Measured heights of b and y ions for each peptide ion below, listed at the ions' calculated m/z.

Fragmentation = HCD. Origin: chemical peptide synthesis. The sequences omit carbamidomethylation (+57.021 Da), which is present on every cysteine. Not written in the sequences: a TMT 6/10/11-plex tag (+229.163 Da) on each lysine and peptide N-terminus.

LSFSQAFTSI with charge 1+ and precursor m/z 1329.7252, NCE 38
1) 219.134[20] (y(2))
2) 343.254[769] (b(1))
3) 430.286[969] (b(2))
4) 577.355[569] (b(3))
5) 664.387[699] (b(4))
6) 792.445[999] (b(5))
7) 863.482[659] (b(6))
8) 1010.551[190] (b(7))
9) 1111.599[60] (b(8))
10) 1198.631[20] (b(9))

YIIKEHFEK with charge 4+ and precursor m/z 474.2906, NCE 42
1) 376.276[869] (y(1))
2) 393.234[549] (b(1))
3) 395.226[70] (y(4)++)
4) 414.925[50] (b(6)+++)
5) 488.833[939] (b(4)++)
6) 505.318[999] (y(2))
7) 506.318[869] (b(2))
8) 553.355[999] (b(5)++)
9) 619.402[180] (b(3))
10) 621.884[120] (b(6)++)
11) 638.377[30] (y(6)++)
12) 652.387[500] (y(3))
13) 694.919[20] (y(7)++)
14) 695.418[10] (b(7)++)
15) 789.446[50] (y(4))
16) 918.488[20] (y(5))

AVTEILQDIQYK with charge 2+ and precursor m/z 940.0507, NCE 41
1) 301.207[889] (b(1))
2) 376.276[410] (y(1))
3) 400.276[490] (b(2))
4) 501.323[320] (b(3))
5) 539.339[380] (y(2))
6) 630.366[999] (b(4))
7) 667.398[190] (y(3))
8) 743.450[420] (b(5))
9) 780.482[180] (y(4))
10) 856.534[160] (b(6))
11) 895.509[80] (y(5))
12) 984.593[50] (b(7))
13) 1023.567[50] (y(6))
14) 1099.620[190] (b(8))
15) 1136.651[50] (y(7))
16) 1212.704[20] (b(9))
17) 1249.735[20] (y(8))
18) 1340.762[10] (b(10))
19) 1479.826[10] (y(10))

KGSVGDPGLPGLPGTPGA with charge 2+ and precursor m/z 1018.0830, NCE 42
1) 147.076[20] (y(2))
2) 244.129[999] (y(3))
3) 345.177[80] (y(4))
4) 499.251[100] (y(6))
5) 587.428[210] (b(1))
6) 635.382[100] (b(9)++)
7) 644.450[60] (b(2))
8) 712.419[20] (b(11)++)
9) 731.482[110] (b(3))
10) 830.550[70] (b(4))
11) 887.571[60] (b(5))
12) 1002.598[669] (b(6))
13) 1099.651[10] (b(7))
14) 1156.673[100] (b(8))
15) 1269.757[50] (b(9))
16) 1423.831[10] (b(11))

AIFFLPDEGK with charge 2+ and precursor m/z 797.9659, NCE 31
1) 301.207[400] (b(1))
2) 376.276[70] (y(1))
3) 414.291[519] (b(2))
4) 433.297[200] (y(2))
5) 561.360[340] (b(3))
6) 562.340[430] (y(3))
7) 708.428[569] (b(4))
8) 774.419[999] (y(5))
9) 821.512[470] (b(5))
10) 887.504[270] (y(6))
11) 1033.592[160] (b(7))
12) 1034.572[260] (y(7))
13) 1181.640[220] (y(8))
14) 1294.724[100] (y(9))